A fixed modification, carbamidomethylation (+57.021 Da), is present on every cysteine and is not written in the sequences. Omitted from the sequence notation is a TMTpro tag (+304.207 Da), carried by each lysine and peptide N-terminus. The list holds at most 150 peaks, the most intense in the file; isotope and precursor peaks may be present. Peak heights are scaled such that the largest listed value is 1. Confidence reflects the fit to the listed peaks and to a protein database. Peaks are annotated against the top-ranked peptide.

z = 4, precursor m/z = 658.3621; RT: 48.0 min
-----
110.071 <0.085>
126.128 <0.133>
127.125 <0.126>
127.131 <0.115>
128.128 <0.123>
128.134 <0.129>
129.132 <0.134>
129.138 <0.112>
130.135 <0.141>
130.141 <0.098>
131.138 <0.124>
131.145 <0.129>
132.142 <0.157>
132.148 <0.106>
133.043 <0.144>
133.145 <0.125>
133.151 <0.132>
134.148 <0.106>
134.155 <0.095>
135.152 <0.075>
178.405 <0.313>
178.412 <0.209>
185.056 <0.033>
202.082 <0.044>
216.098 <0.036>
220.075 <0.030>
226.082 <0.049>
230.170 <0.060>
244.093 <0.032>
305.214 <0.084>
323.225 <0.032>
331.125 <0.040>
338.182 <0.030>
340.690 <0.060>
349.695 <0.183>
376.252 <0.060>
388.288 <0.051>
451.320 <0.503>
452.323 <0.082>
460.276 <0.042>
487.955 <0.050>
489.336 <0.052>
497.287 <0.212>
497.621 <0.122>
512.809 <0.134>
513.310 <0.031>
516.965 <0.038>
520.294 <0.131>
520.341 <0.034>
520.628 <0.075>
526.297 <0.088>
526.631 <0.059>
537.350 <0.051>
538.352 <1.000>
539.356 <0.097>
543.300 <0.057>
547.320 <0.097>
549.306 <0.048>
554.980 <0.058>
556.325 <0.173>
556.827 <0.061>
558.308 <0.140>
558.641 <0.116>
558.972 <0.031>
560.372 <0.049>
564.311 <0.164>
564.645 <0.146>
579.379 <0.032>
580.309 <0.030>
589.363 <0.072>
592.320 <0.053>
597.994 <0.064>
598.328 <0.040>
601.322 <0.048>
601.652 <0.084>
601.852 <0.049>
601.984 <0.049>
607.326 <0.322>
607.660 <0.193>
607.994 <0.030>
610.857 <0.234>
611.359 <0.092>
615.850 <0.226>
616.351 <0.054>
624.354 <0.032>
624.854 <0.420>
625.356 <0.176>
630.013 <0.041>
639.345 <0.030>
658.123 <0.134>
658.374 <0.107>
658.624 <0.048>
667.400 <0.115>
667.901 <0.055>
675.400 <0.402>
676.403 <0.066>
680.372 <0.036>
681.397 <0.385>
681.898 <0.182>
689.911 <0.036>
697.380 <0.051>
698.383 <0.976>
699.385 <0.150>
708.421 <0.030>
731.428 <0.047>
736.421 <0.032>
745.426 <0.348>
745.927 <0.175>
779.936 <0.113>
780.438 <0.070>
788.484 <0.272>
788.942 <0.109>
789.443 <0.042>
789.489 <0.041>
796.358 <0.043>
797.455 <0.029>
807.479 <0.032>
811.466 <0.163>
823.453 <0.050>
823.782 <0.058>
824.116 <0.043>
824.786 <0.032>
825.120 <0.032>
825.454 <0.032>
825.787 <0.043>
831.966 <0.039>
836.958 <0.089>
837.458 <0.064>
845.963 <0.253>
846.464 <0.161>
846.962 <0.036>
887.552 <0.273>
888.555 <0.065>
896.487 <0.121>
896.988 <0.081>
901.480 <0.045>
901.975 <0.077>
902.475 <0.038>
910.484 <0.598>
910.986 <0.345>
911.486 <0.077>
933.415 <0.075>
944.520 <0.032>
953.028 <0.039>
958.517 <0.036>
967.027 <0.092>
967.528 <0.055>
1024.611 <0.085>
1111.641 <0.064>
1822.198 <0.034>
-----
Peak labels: immonium H 110.071 | reporter 126.128 | reporter 127.125 | reporter 127.131 | reporter 128.128 | reporter 128.134 | reporter 129.132 | reporter 129.138 | reporter 130.135 | reporter 130.141 | reporter 131.138 | reporter 131.145 | reporter 132.142 | reporter 132.148 | immonium C(cam) 133.043 | reporter 133.145 | reporter 133.151 | reporter 134.148 | reporter 134.155 | reporter 135.152 | int. SN 202.082 | int. QS 216.098 | int. NE-H2O 226.082 | int. NE 244.093 | cleaved tag 305.214 | int. SNE 331.125 | int. SHI 338.182 | y3-H2O²⁺ 340.690 | y3²⁺ 349.695 | b1 376.252 | y1 451.320 | y1+i 452.323 | b2 489.336 | b11³⁺ 497.287 | b11³⁺+i 497.621 | b7²⁺ 512.809 | b7²⁺+i 513.310 | y2-H2O 520.341 | b12³⁺ 526.297 | b12³⁺+i 526.631 | y2 538.352 | y2+i 539.356 | b8-H2O²⁺ 547.320 | b8²⁺ 556.325 | b8²⁺+i 556.827 | b3 560.372 | b13³⁺ 564.311 | b13³⁺+i 564.645 | b14³⁺ 607.326 | b14³⁺+i 607.660 | b14³⁺+2i 607.994 | b9-H2O²⁺ 615.850 | b9-H2O²⁺+i 616.351 | b9²⁺ 624.854 | b9²⁺+i 625.356 | b4 675.400 | b4+i 676.403 | y3-H2O 680.372 | b10²⁺ 681.397 | b10²⁺+i 681.898 | y3 698.383 | y3+i 699.385 | b11-H2O²⁺ 736.421 | b11²⁺ 745.426 | b11²⁺+i 745.927 | b12-H2O²⁺ 779.936 | b12-H2O²⁺+i 780.438 | b5 788.484 | b12²⁺ 788.942 | b12²⁺+i 789.443 | b5+i 789.489 | y4 811.466 | b13-H2O²⁺ 836.958 | b13-H2O²⁺+i 837.458 | b13²⁺ 845.963 | b13²⁺+i 846.464 | b13²⁺+2i 846.962 | b6 887.552 | b6+i 888.555 | b14-H2O²⁺ 901.480 | b14-NH3²⁺ 901.975 | b14-NH3²⁺+i 902.475 | b14²⁺ 910.484 | b14²⁺+i 910.986 | b14²⁺+2i 911.486 | b15²⁺ 967.027 | b15²⁺+i 967.528 | b7 1024.611 | b8 1111.641
Peptide candidates:
1. ALADLVHSHIQSNELCSK (0.99)
Modifications: only the fixed ones
Theoretical neutral mass: 2629.4143 Da
Intensity explained: 77%
Backbone bonds with an ion: 17 of 17
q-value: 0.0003
Source protein: Ferrochelatase, mitochondrial (FECH, P22830)
Location: 380-397
Protein's organism: Homo sapiens
Observed mass: 2629.419 Da

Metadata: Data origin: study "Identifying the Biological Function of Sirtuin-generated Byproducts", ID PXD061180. Species sampled: Homo sapiens. The study asks whether O-acetyl-ADP-ribose, a byproduct of sirtuin deacetylation, and related metabolites bind proteins. HCT116 cell lysates were treated with water or each metabolite, heated over a temperature gradient, and the soluble proteome was quantified in one TMTpro multiplex using a proteome integral solubility (PISA) assay. The runs are basic reversed-phase fractions of that single multiplex. Sample conditions: strain: HCT116; material: cell lysate; extract: soluble fraction after 48-58 °C heat gradient; multiplexed treatments: water control, O-acetyl-ADP-ribose, ADP-ribose, nicotinamide, NAD, AMP (1 mM each). Digestion protease: trypsin. These are HCD spectra acquired on Orbitrap Fusion Lumos.